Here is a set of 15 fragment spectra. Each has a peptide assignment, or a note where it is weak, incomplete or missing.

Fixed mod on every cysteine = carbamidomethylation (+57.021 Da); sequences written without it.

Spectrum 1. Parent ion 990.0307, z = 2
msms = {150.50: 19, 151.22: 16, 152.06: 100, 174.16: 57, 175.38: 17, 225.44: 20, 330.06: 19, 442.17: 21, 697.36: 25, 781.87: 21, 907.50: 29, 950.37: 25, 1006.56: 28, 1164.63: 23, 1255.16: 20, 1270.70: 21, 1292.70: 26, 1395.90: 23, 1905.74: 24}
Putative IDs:
1) SVLTTGQGASAVGLTAYVQR | 60%
Precursor neutral mass: 1978.047 Da
Fragment ions: 907.50 y8 | 1006.56 y9 | 1164.63 y11 | 1292.70 y13

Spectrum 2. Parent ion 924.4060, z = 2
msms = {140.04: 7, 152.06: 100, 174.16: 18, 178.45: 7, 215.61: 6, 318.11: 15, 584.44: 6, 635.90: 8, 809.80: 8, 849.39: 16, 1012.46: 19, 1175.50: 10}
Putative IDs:
1) MADLNQYYTQNAEMR | 90%
Mods: none; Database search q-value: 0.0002; Precursor neutral mass: 1846.797 Da
Fragment ions: 849.39 y7 | 1012.46 y8 | 1175.50 y9 | 318.11 b3

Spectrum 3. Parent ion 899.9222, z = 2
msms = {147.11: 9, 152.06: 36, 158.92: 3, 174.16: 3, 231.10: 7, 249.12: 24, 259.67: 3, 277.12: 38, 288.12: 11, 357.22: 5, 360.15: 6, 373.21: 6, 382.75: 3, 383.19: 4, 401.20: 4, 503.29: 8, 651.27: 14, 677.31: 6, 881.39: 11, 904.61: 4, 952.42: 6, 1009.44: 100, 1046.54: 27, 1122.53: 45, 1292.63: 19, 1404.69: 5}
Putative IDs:
1) FETEGLIGADEFDEVK | 90%
Mods: none; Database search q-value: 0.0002; Precursor neutral mass: 1797.830 Da
Fragment ions: 147.11 y1 | 881.39 y7 | 952.42 y8 | 1009.44 y9 | 1122.53 y10 | 1292.63 y12 | 277.12 b2 | 677.31 b6 | 360.15 b3-H2O | 249.12 a2 | 231.10 int. ET | 288.12 int. TEG | 401.20 int. TEGL

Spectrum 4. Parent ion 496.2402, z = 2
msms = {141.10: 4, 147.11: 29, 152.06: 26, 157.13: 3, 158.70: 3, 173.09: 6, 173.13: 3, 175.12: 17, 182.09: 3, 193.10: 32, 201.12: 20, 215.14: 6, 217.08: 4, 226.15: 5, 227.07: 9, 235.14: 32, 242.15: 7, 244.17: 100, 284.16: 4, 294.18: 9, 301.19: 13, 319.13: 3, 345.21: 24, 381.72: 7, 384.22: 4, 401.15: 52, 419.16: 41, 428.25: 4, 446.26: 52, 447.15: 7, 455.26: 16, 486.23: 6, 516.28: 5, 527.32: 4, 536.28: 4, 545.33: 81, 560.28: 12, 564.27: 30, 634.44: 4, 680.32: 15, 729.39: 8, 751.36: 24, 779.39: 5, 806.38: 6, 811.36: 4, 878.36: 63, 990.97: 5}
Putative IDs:
1) (-17.03)-QDGYVTTPK | 99%
Mods: cyclisation to pyroglutamate on the N-terminus; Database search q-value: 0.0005; Precursor neutral mass: 990.466 Da
Fragment ions: 147.11 y1 | 244.17 y2 | 345.21 y3 | 446.26 y4 | 545.33 y5 | 227.07 b2 | 447.15 b4 | 226.15 y2-H2O | 428.25 y4-H2O | 527.32 y5-H2O | 419.16 a4

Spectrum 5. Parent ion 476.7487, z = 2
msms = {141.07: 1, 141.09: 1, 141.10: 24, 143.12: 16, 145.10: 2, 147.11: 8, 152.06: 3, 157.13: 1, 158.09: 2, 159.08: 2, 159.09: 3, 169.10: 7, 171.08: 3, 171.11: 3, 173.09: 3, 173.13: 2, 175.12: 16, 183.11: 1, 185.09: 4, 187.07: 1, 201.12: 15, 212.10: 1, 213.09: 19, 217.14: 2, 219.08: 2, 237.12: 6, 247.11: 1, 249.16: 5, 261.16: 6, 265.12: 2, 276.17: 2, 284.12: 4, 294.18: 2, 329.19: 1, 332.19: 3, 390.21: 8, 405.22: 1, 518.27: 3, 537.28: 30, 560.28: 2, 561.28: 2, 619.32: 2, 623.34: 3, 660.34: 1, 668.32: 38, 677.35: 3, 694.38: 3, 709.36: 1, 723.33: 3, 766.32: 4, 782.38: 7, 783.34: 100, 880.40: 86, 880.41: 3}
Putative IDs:
1) AVYTWANK | 90%
Mods: none; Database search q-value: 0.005; Precursor neutral mass: 951.483 Da
Fragment ions: 147.11 y1 | 261.16 y2 | 332.19 y3 | 518.27 y4 | 619.32 y5 | 782.38 y6 | 171.11 b2 | 143.12 a2 | 159.09 imm. W

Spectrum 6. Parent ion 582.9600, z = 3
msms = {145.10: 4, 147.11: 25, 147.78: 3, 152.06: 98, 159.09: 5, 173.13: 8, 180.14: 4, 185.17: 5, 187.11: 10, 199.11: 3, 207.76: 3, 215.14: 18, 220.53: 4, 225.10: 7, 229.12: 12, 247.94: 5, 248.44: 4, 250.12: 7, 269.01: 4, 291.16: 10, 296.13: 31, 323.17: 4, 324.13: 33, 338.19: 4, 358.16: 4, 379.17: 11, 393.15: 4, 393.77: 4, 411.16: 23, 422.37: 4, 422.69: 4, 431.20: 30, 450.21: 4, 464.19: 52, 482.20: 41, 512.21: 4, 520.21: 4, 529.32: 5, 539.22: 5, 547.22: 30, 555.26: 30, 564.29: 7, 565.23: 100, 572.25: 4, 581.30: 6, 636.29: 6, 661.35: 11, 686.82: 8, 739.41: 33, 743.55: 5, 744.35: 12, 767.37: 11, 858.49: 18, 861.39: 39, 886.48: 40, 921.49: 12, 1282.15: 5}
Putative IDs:
1) DVLRPSAFPQETDGSK | 90%
Mods: none; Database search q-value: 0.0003; Precursor neutral mass: 1745.858 Da
Fragment ions: 147.11 y1 | 291.16 y3 | 636.29 y6 | 861.39 y8 | 431.20 y8++ | 739.41 b7 | 886.48 b8 | 422.69 y8-NH3++ | 187.11 a2 | 858.49 a8

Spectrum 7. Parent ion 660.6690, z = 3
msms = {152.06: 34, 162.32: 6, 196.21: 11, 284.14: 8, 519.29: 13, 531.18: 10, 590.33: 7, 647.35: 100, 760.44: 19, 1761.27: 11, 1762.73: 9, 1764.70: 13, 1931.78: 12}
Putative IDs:
1) LTLDTAEEAFEIGASVTGR | 60%
Precursor neutral mass: 1978.985 Da
Fragment ions: 519.29 y5 | 590.33 y6 | 647.35 y7 | 760.44 y8

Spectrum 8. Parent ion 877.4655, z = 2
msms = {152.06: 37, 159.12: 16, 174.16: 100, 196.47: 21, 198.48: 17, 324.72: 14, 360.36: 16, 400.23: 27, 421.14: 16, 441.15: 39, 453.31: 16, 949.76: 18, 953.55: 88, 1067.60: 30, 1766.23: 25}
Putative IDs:
1) ESGVNSINPPFVLPQR | 60%
Precursor neutral mass: 1752.916 Da
Fragment ions: 400.23 y3 | 953.55 y8 | 1067.60 y9

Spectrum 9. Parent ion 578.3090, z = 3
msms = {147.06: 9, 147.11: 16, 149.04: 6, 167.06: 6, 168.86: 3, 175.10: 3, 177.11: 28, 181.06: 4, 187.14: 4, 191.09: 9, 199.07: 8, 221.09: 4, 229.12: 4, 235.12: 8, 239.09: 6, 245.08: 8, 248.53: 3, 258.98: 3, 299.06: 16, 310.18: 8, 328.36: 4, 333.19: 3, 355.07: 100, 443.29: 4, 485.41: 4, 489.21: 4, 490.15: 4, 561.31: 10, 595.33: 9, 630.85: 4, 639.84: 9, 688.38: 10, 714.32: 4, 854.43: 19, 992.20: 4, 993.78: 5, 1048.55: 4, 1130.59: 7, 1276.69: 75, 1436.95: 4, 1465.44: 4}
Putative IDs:
1) EDLVSPLRDGIDLYK | 90%
Mods: none; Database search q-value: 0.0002; Precursor neutral mass: 1731.905 Da
Fragment ions: 147.11 y1 | 310.18 y2 | 595.33 y10++ | 1276.69 y11 | 688.38 y12++ | 245.08 b2

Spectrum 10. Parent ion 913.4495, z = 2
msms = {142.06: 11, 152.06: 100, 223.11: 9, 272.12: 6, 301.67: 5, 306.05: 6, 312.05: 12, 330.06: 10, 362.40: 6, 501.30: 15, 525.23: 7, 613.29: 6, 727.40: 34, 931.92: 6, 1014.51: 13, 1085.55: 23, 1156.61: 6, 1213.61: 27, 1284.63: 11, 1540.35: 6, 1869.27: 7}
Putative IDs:
1) GDVVGNAGAAASEPEPTGVK | 90%
Mods: none; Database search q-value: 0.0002; Precursor neutral mass: 1824.884 Da
Fragment ions: 501.30 y5 | 727.40 y7 | 1014.51 y10 | 1085.55 y11 | 1213.61 y13 | 1284.63 y14 | 272.12 b3 | 613.29 b7 | 525.23 b6-NH3

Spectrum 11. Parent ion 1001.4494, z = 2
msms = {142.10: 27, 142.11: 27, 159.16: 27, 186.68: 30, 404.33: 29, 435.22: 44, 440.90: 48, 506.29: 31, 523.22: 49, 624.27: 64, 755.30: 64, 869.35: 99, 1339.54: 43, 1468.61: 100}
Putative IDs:
1) VTSFVEQDNLNMTSCEK | 90%
Mods: only the fixed ones; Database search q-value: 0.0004; Precursor neutral mass: 2000.884 Da
Fragment ions: 523.22 y4 | 624.27 y5 | 755.30 y6 | 869.35 y7 | 1468.61 y12 | 435.22 b4

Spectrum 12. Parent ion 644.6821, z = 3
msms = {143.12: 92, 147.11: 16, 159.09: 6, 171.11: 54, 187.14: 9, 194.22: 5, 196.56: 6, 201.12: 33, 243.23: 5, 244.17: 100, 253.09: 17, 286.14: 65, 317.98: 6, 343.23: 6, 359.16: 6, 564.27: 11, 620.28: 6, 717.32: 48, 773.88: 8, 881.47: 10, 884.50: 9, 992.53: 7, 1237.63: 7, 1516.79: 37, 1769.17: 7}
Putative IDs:
1) GLDIQGIDHVIHYQVPK | 90%
Mods: none; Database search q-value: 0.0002; Precursor neutral mass: 1931.024 Da
Fragment ions: 147.11 y1 | 244.17 y2 | 343.23 y3 | 884.50 y7 | 881.47 y15++ | 171.11 b2 | 286.14 b3 | 1516.79 y13-NH3 | 143.12 a2 | 253.09 int. DH

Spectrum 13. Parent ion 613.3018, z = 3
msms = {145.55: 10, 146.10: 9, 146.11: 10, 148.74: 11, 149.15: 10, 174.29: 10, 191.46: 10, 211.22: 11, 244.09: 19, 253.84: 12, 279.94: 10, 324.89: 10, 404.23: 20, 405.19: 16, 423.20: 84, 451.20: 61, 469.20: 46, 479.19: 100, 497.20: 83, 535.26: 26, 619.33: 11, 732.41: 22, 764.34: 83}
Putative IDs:
1) NPFFLIQDVNDMQTR | 90%
Mods: none; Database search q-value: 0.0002; Precursor neutral mass: 1836.884 Da
Fragment ions: 404.23 y3 | 535.26 y4 | 764.34 y6 | 619.33 b5 | 732.41 b6 | 423.20 y7-H2O++

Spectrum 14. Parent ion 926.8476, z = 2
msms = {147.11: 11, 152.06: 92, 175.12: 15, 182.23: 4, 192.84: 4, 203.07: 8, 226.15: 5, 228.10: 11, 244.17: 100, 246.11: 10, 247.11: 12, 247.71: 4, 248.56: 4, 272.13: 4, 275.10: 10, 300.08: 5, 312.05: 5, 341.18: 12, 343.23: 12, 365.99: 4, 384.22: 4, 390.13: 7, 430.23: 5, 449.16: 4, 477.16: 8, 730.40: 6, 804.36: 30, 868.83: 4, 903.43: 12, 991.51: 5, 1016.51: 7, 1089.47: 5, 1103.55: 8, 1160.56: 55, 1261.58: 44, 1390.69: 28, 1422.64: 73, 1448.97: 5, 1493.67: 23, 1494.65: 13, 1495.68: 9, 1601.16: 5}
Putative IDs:
1) (-17.03)-QYDSDGDDDEEEEVPK | 90%
Mods: cyclisation to pyroglutamate on the N-terminus; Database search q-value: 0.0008; Precursor neutral mass: 1851.681 Da
Fragment ions: 147.11 y1 | 244.17 y2 | 343.23 y3 | 1089.47 y9 | 275.10 b2 | 390.13 b3 | 477.16 b4 | 226.15 y2-H2O | 247.11 a2

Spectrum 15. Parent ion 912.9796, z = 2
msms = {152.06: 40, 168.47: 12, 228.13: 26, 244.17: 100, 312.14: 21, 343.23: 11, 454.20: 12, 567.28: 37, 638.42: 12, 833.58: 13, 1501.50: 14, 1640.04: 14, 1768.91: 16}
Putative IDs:
1) (-17.03)-QIDNLNYNQTPVVVPK | 90%
Mods: cyclisation to pyroglutamate on the N-terminus; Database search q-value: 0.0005; Precursor neutral mass: 1823.945 Da
Fragment ions: 244.17 y2 | 343.23 y3 | 638.42 y6 | 454.20 b4 | 567.28 b5 | 228.13 int. NL

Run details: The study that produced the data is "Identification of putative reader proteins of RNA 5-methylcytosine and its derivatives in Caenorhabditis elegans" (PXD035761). This sample is of Caenorhabditis elegans origin. Enzyme: trypsin. Source instrument: Q Exactive. Multiply charged fragments may be listed at their singly charged m/z, since the data were charge-deconvoluted.